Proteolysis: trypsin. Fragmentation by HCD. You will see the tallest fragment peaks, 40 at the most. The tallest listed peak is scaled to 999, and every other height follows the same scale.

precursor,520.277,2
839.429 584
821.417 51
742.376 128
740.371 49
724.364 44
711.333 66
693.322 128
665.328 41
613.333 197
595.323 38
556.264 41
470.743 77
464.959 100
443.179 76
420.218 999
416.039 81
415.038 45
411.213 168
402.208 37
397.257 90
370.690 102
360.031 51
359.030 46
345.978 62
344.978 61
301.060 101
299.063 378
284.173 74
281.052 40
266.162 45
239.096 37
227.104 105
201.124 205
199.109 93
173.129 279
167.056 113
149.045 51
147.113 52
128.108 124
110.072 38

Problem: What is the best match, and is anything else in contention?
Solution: VTPETDLHK, probability 99%

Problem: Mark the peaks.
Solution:
m/z 110.072: immonium H
m/z 147.113: y1
m/z 173.129: a2
m/z 199.109: internal TP
m/z 201.124: b2
m/z 227.104: internal PE
m/z 266.162: y2-H2O
m/z 284.173: y2
m/z 397.257: y3
m/z 411.213: y7-H2O^2
m/z 420.218: y7^2
m/z 443.179: internal PETD
m/z 470.743: y8^2
m/z 556.264: internal PETDL
m/z 595.323: y5-H2O
m/z 613.333: y5
m/z 693.322: internal PETDLH
m/z 724.364: y6-H2O
m/z 742.376: y6
m/z 821.417: y7-H2O
m/z 839.429: y7

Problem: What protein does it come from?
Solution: Zinc finger protein 550 (ZNF550, Q7Z398), residues 140 to 148.

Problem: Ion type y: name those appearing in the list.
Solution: y1, y2, y3, y5, y6, y7 and y8.

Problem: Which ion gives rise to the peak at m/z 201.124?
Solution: That's b2 at m/z 201.124, in other words the first 2 residues (VT), charge 1+.

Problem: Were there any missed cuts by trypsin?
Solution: It has none.